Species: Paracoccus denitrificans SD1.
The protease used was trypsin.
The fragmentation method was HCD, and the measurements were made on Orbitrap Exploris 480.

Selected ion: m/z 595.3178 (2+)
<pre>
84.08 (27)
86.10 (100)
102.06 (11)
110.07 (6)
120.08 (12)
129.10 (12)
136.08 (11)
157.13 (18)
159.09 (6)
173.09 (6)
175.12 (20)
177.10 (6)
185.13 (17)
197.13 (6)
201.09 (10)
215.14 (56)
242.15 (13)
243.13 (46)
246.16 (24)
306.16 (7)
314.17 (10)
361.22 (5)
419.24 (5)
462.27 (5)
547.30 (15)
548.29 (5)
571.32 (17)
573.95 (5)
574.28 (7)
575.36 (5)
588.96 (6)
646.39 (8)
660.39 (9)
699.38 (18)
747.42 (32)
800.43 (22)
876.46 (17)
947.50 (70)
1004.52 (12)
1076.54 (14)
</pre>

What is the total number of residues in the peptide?
Length: 10 residues.

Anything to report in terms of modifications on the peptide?
No modifications to list.

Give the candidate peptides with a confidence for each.
LEAESIQIMR
Est. probability: 0.99

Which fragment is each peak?
175.12 y1, 306.16 y2, 419.24 y3, 547.30 y4, 660.39 y5, 747.42 y6, 876.46 y7, 947.50 y8, 1076.54 y9, 243.13 b2, 314.17 b3, 215.14 a2, 173.09 EA-CO internal, 201.09 EA internal, 242.15 IQ internal, 86.10 immonium L/I, 102.06 immonium E

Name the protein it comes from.
Sulfate adenylyltransferase subunit 2 (cysD, A1BAB5), residues 22 to 31.

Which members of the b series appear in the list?
b2 and b3.